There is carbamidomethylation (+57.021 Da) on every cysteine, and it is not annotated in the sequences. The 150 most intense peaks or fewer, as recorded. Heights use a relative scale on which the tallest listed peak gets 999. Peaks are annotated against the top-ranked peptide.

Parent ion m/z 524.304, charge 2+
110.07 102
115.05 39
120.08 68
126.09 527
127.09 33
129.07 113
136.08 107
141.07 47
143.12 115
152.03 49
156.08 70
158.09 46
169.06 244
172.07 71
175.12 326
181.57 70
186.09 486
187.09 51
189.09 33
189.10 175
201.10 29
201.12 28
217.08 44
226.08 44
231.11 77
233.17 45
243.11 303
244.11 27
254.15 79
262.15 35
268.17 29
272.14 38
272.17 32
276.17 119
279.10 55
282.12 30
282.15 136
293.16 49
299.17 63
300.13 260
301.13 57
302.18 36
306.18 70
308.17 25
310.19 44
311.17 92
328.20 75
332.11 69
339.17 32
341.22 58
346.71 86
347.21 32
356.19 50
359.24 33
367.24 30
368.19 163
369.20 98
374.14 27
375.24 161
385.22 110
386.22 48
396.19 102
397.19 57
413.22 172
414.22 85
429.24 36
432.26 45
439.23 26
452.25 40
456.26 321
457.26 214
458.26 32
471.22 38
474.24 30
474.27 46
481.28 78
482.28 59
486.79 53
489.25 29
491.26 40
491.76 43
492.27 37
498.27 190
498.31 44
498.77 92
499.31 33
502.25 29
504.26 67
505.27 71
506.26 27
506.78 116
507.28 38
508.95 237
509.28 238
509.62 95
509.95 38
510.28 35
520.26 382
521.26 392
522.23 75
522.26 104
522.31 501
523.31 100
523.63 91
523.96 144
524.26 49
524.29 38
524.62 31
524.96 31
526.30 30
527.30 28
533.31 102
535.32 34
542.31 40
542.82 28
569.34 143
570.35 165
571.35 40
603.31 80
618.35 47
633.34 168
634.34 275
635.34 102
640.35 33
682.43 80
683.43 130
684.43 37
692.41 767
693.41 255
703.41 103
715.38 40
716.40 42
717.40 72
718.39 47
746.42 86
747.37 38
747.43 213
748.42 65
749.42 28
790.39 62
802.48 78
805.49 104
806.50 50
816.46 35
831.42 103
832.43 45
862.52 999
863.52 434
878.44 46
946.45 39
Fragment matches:
- 175.12: y1 +R
- 276.17: y2 +T
- 375.24: y3 +V
- 522.31: y4 +F
- 692.41: y5 +K(+42.01)
- 346.71: y5++
- 805.49: y6 +I
- 862.52: y7 +G
- 186.09: b2 +GQ
- 243.11: b3 +G
- 356.19: b4 +I
- 526.30: b5 +K(+42.01)
- 486.79: y8-H2O++
- 169.06: b2-NH3
- 226.08: b3-NH3
- 339.17: b4-NH3
- 158.09: a2
- 328.20: a4
- 498.31: a5
- 299.17: int. QGI
- 341.22: int. GIK(+42.01)
- 120.08: imm F
- 126.09: imm K(ac)-NH3
- 143.12: imm K(ac)
- 127.09: imm K(ac)-NH3 13C
- 187.09: b2 13C
- 244.11: b3 13C
- 347.21: y5++ 13C
- 523.31: y4 13C
- 693.41: y5 13C
- 806.50: y6 13C
- 863.52: y7 13C
Proposed sequence: GQGIK(+42.01)FVTR
Posterior probability: 99%
Competing matches: n/a
Share of listed intensity explained: 40%
Bonds covered: 7 of 8
Source protein: Mitochondrial protein import protein MAS5 (YDJ1, P25491)
Protein positions: 164-172
Protein's organism: Saccharomyces cerevisiae
Order not fixed by the main ion series: G1-Q2

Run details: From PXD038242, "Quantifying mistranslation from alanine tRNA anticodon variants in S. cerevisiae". The origin of the sample is Saccharomyces cerevisiae. The sample: material: cells; medium: medium lacking leucine and uracil. The sample was digested using trypsin. Instrument: Orbitrap Eclipse; fragmentation: HCD.